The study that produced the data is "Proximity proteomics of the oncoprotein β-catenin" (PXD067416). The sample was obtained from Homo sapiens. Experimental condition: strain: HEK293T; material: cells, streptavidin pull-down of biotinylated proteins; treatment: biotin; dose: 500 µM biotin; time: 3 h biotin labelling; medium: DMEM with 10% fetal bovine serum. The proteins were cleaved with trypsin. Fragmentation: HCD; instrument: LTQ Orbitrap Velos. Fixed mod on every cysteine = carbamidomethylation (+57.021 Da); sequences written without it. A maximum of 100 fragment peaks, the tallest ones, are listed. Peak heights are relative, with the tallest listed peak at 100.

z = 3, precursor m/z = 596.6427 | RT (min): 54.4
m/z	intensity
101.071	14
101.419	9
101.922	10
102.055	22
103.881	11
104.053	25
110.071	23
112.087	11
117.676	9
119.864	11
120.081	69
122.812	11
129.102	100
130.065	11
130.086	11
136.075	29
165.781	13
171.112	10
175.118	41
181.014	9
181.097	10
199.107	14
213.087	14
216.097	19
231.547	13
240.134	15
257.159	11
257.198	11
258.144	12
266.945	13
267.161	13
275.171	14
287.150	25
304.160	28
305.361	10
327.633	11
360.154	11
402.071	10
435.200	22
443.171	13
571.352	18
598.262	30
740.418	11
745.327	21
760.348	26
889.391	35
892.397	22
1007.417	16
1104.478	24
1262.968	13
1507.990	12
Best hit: IKKTNVPDFFYCQK
Estimated probability: 99%
Modifications: only the fixed ones | Elemental formula: C83H126N20O22S | Calculated mass: 1786.9076 Da | Precursor mass error: -0.8 ppm | Explained intensity: 42% | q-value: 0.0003 | Protein match: PHD finger protein 23 (PHF23, Q9BUL5) | Position in protein: 370-383 | Species: Homo sapiens | Order not shown by the fragments: I1-V6, Q13-K14
Assignments: 101.07 -> immonium Q | 120.08 -> immonium F | 129.10 -> y(1)-H2O | 130.09 -> y(1)-NH3 | 136.08 -> immonium Y | 257.16 -> y(2)-H2O | 258.14 -> y(2)-NH3 | 275.17 -> y(2) | 360.15 -> internal-PDF | 435.20 -> y(3) | 598.26 -> y(4) | 745.33 -> y(5) | 892.40 -> y(6) | 1007.42 -> y(7) | 1104.48 -> y(8)